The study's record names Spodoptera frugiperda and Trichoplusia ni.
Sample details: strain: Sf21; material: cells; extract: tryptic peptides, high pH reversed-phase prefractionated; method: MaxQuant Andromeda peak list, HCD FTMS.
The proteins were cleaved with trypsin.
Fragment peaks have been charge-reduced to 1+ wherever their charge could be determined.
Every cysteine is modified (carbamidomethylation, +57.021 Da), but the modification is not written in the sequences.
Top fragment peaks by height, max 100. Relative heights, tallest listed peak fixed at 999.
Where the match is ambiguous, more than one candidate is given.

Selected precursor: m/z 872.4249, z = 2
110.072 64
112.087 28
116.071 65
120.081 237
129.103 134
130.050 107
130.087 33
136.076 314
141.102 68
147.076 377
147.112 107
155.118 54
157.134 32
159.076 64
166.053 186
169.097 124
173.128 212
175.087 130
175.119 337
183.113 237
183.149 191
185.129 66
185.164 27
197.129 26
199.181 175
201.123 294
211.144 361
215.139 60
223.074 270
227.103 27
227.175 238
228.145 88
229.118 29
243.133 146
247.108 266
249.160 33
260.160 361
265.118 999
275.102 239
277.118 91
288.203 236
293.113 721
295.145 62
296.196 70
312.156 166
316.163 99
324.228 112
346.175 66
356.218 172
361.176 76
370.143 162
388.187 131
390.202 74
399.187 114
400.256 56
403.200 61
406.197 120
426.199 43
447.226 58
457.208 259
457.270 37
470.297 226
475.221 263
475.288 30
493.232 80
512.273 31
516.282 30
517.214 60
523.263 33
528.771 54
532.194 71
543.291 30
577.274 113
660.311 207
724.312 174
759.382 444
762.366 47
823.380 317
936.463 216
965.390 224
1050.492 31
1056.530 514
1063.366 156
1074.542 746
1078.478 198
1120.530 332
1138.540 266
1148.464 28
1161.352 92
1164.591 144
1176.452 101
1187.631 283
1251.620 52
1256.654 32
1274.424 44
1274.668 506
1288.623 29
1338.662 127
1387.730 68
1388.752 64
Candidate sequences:
- EYLSLW[+15.9949]LVM[+15.9949]CEIR (probable)
Calculated monoisotopic mass: 1742.8372 Da; Bonds covered: 10 of 12; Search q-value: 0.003; Neutral mass: 1742.835 Da
Explained peaks:
- y(1), 175.119
- y(2), 288.203
- y(4), 577.274
- y(5), 724.312
- y(6), 823.380
- y(7), 936.463
- y(8), 1138.540
- y(9), 1251.620
- y(10), 1338.662
- b(2), 293.113
- b(3), 406.197
- b(4), 493.232
- y(5)-CH4SO, 660.311
- y(6)-CH4SO, 759.382
- y(8)-CH4SO, 1074.542
- y(8)-H2O, 1120.530
- y(9)-CH4SO, 1187.631
- b(2)-H2O, 275.102
- b(3)-H2O, 388.187
- b(4)-H2O, 475.221
- a(2), 265.118
- int SLW[+15.9949], 403.200
- int LSLW[+15.9949], 516.282
- imm R-NH3, 112.087
- imm Y, 136.076